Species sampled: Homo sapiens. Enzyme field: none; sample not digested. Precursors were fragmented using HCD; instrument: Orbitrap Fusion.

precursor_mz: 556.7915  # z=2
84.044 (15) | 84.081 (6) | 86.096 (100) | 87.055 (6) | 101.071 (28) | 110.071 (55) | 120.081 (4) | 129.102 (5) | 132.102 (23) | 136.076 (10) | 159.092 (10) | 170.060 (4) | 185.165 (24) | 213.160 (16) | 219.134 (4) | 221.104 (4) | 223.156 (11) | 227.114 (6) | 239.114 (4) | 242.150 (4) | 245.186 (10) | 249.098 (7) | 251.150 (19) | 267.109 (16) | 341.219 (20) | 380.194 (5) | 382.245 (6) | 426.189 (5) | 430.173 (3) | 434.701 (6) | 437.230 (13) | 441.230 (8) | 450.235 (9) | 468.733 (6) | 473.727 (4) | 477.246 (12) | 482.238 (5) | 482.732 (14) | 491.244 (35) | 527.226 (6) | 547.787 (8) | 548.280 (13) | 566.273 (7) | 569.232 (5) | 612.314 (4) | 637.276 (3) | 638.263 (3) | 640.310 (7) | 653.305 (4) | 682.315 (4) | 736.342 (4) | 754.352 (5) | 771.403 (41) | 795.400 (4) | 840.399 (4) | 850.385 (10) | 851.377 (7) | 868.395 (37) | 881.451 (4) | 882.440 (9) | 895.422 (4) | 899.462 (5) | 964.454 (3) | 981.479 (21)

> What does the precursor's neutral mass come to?
In daltons, 1111.568, from (m/z − 1.00728) × 2.

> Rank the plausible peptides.
WLHESTNLL
Posterior probability: 99%

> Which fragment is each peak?
132.102 = y1, 245.186 = y2, 437.230 = b3, 566.273 = b4, 653.305 = b5, 754.352 = b6, 868.395 = b7, 434.701 = b7^2, 981.479 = b8, 491.244 = b8^2, 341.219 = y3-18, 795.400 = y7-18, 736.342 = b6-18, 850.385 = b7-18, 851.377 = b7-17, 426.189 = b7-17^2, 964.454 = b8-17, 482.238 = b8-18^2, 482.732 = b8-17^2, 840.399 = a7, 547.787 = prec-18^2, 548.280 = prec-17^2, 223.156 = internal LH-28, 239.114 = internal HE-28, 249.098 = internal HE-18, 251.150 = internal LH, 267.109 = internal HE, 380.194 = internal LHE, 84.044 = E-18 immonium, 86.096 = L/I immonium, 87.055 = N immonium, 110.071 = H immonium, 159.092 = W immonium

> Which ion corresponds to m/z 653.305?
The ion b5 gives the peak at m/z 653.305; it corresponds to the first 5 residues (WLHES), charge 1+.

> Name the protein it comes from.
Forkhead box protein N2 (FOXN2, P32314), residues 61 to 69.

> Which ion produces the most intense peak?
You are looking at L/I immonium at m/z 86.096, which corresponds to the immonium ion of leucine or isoleucine.

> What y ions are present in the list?
y1 and y2.